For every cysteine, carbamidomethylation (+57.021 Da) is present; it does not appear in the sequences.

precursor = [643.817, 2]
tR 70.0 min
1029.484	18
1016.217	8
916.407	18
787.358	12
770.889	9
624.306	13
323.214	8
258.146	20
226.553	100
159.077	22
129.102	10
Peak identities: 624.306 y5; 787.358 y6; 916.407 y7; 1029.484 y8; 159.077 b2; 258.146 b3; 129.102 y1-H2O
Candidate: TGVLEYFENSK
Conf.: 0.99
Mods: none
Chemical formula: C58H87N13O20
Calculated monoisotopic mass: 1285.6190 Da
Matched intensity: 48%
Organism: Fervidobacterium gondwanense
Measured neutral mass: 1285.619 Da
Order taken from the database: T1-G2, F7-K11

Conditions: Species sampled: Fervidobacterium gondwanense DSM 13020. Recorded for this sample: strain: DSM 13020; genome: CP126501. Enzymatic digestion was performed using trypsin. Spectrometer: Orbitrap Exploris 480.